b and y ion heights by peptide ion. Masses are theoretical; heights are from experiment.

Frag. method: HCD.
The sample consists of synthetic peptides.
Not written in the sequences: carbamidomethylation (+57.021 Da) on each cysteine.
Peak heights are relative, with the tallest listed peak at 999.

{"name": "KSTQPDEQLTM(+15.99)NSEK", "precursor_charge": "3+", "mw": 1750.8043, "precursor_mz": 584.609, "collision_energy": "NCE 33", "peakList": {"147.113": [212, "y1"], "216.134": [46, "b2"], "363.160": [106, "y6 2+"], "393.685": [59, "b7 2+"], "419.702": [61, "y7 2+"], "445.241": [490, "b4"], "457.714": [68, "b8 2+"], "477.230": [206, "y4"], "624.266": [337, "y5"], "654.293": [174, "y11 2+"], "657.320": [338, "b6"], "725.313": [999, "y6"], "786.363": [360, "b7"], "838.398": [423, "y7"], "914.421": [445, "b8"], "966.456": [72, "y8"]}}

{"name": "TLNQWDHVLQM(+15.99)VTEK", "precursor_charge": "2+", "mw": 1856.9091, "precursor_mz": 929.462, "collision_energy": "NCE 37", "peakList": {"147.113": [759, "y1"], "215.139": [792, "b2"], "276.155": [361, "y2"], "377.203": [999, "y3"], "457.241": [277, "b4"], "476.271": [298, "y4"], "895.406": [520, "b7"], "994.474": [518, "b8"], "1107.558": [340, "b9"]}}

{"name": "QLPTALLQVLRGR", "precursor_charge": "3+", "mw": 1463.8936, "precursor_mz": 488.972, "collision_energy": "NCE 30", "peakList": {"175.119": [5, "y1"], "232.140": [5, "y2"], "242.150": [39, "b2"], "300.701": [2, "y5 2+"], "339.203": [2, "b3"], "364.730": [7, "y6 2+"], "421.272": [28, "y7 2+"], "477.814": [51, "y8 2+"], "501.326": [2, "y4"], "513.333": [110, "y9 2+"], "563.856": [171, "y10 2+"], "600.394": [2, "y5"], "612.383": [999, "y11 2+"], "668.925": [17, "y12 2+"], "728.453": [8, "y6"], "841.537": [3, "y7"], "954.621": [2, "y8"], "1025.658": [2, "y9"]}}

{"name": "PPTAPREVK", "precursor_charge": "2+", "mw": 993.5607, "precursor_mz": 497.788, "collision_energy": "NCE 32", "peakList": {"147.113": [68, "y1"], "195.113": [47, "b2"], "246.181": [77, "y2"], "296.160": [28, "b3"], "314.692": [11, "y5 2+"], "350.211": [12, "y6 2+"], "367.198": [32, "b4"], "375.201": [25, "b7 2+"], "400.735": [45, "y7 2+"], "424.735": [42, "b8 2+"], "449.261": [999, "y8 2+"], "531.325": [5, "y4"], "620.352": [6, "b6"], "628.378": [145, "y5"], "699.415": [147, "y6"], "749.394": [27, "b7"], "800.462": [306, "y7"], "848.462": [14, "b8"], "897.515": [576, "y8"]}}

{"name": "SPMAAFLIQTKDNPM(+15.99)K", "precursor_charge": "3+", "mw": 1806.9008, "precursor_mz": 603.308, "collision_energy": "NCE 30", "peakList": {"147.113": [341, "y1"], "185.092": [638, "b2"], "316.133": [230, "b3"], "387.170": [249, "b4"], "391.201": [268, "y3"], "458.207": [142, "b5"], "489.240": [137, "y8 2+"], "505.244": [272, "y4"], "545.782": [206, "y9 2+"], "602.324": [284, "y10 2+"], "605.275": [74, "b6"], "620.271": [159, "y5"], "675.858": [506, "y11 2+"], "711.376": [836, "y12 2+"], "718.359": [213, "b7"], "746.895": [999, "y13 2+"], "748.366": [217, "y6"], "812.415": [784, "y14 2+"], "849.413": [494, "y7"], "977.472": [464, "y8"], "1090.556": [272, "y9"], "1203.640": [64, "y10"]}}